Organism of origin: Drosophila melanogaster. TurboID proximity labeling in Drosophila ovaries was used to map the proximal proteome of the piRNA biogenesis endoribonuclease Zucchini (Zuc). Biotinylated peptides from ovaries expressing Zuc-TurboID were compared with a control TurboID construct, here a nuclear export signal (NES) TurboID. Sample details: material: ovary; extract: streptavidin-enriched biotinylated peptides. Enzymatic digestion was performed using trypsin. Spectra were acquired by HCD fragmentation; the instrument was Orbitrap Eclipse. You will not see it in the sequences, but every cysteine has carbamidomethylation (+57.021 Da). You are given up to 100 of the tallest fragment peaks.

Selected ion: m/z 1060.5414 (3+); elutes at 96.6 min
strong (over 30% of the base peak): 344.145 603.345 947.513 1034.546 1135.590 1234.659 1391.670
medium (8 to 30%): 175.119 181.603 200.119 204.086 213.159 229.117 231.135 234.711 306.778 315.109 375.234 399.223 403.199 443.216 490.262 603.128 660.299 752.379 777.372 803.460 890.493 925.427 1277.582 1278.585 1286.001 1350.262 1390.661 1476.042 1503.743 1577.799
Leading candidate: LVEGIFNAGDTCLIVEDVVTSGSSILDTVR - 0.99
Mods: only the fixed ones
Calculated mass: 3178.6068 Da
Intensity explained: 75%
Bond coverage: 16 of 29
From protein: Uridine 5'-monophosphate synthase (r-l, Q01637)
Protein positions: 109-138
Protein's organism: Drosophila melanogaster
Observed mass: 3178.602 Da
Order not fixed by the main ion series: L1-V2, E3-G4, I5-C12, E16-V18, S24-I25, T28-V29
Matched peaks:
m/z 175.119: y1
m/z 375.234: y3
m/z 490.262: y4
m/z 603.345: y5
m/z 803.460: y7
m/z 890.493: y8
m/z 947.513: y9
m/z 1034.546: y10
m/z 1135.590: y11
m/z 1234.659: y12
m/z 1577.799: y15
m/z 213.159: b2
m/z 399.223: b4
m/z 1277.582: b12
m/z 1390.661: b13
m/z 1503.743: b14
m/z 229.117: VE internal
m/z 344.145: VED internal
m/z 443.216: VEDV internal
m/z 1278.585: b12 isotope
m/z 1391.670: b13 isotope